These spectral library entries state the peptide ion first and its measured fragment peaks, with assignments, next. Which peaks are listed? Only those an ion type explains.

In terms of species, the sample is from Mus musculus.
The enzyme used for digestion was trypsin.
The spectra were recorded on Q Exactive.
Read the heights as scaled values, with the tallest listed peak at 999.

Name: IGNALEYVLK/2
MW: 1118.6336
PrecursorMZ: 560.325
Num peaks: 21
84.081 126 imm(K-NH3)
86.097 877 imm(L/I)
129.102 324 y1-H2O
136.076 199 imm(Y)
147.113 110 y1
171.113 106 b2
185.129 143 internal-AL
260.197 301 y2
263.139 127 internal-YV
285.157 177 b3
293.113 125 internal-EY
356.193 139 b4
359.265 216 y3
406.198 286 internal-LEY
522.329 999 y4
633.359 124 y5-H2O
651.372 909 y5
764.458 981 y6
835.488 491 y7
949.527 254 y8
1006.549 699 y9
How sure: very high, 99%

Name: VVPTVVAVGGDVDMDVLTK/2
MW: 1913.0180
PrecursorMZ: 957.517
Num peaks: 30
181.097 40 internal-PT-H2O
199.108 28 internal-PT
248.160 20 y2
270.182 20 internal-VVA
280.166 97 internal-VPT-H2O
298.176 81 internal-VPT
329.148 11 internal-VGGD
361.245 35 y3
369.250 70 a4
379.235 37 b4-H2O
397.245 111 b4
460.312 63 y4
468.279 111 internal-PTVVA
478.302 33 b5-H2O
496.312 43 b5
567.349 96 internal-PTVVAV
575.341 52 y5
595.384 18 b6
648.409 11 b7-H2O
666.421 51 b7
706.381 114 y6
821.408 103 y7
920.476 110 y8
1035.507 56 y9
1092.523 240 y10
1149.547 999 y11
1248.617 592 y12
1319.651 915 y13
1418.719 638 y14
1517.784 99 y15
How sure: very high, 99%

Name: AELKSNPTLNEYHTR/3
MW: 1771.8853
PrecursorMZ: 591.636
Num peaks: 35
173.092 48 a2
175.119 17 y1
201.087 51 b2
242.186 20 internal-LK
276.167 30 y2
396.196 24 y3-NH3
412.219 46 b8-H2O²⁺
413.225 92 y3
426.236 18 internal-NPTL
443.262 20 internal-LKSN
557.275 37 y9-NH3²⁺
565.785 74 y9²⁺
576.289 263 y4
625.330 107 b6-H2O
643.342 297 b6
687.320 104 y5-H2O
705.332 255 y5
721.363 25 y12-H2O²⁺
730.364 52 y12²⁺
801.365 54 y6-H2O
802.349 166 y6-NH3
819.373 999 y6
823.433 114 b8-H2O
841.443 81 b8
914.447 27 y7-H2O
915.435 136 y7-NH3
932.459 775 y7
1015.496 37 y8-H2O
1033.508 223 y8
1112.547 113 y9-H2O
1113.529 29 y9-NH3
1130.559 358 y9
1244.603 46 y10
1314.607 38 y11-NH3
1331.632 204 y11
How sure: very high, 99%